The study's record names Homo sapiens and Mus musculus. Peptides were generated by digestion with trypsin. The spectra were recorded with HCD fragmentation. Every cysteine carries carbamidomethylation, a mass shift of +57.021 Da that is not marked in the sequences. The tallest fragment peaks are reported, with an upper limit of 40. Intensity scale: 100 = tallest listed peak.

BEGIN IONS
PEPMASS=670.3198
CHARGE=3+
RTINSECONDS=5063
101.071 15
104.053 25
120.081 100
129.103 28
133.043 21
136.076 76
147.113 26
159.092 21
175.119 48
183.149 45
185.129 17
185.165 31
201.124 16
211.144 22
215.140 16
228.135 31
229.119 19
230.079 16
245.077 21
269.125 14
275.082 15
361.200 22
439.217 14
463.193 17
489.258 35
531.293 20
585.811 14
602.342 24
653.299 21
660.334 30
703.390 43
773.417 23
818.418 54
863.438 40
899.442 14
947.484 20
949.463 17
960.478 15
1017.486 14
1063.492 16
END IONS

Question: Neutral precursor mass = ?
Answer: 2007.938 Da [(m/z − 1.00728) × 3].

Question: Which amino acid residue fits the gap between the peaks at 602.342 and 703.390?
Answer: For a gap of 101.048, the match is threonine (T), with residue mass 101.048.

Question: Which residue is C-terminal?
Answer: Arginine (R)

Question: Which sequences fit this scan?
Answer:
#1 FSNNPILCNMDTIQWR - firm, 99%

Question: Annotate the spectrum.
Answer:
ion	m/z
imm. Q	101.071
imm. M	104.053
imm. F	120.081
imm. C(cam)	133.043
imm. W	159.092
y1	175.119
y2	361.200
b4	463.193
y3	489.258
y4	602.342
y5	703.390
y6	818.418
y7	949.463
y8	1063.492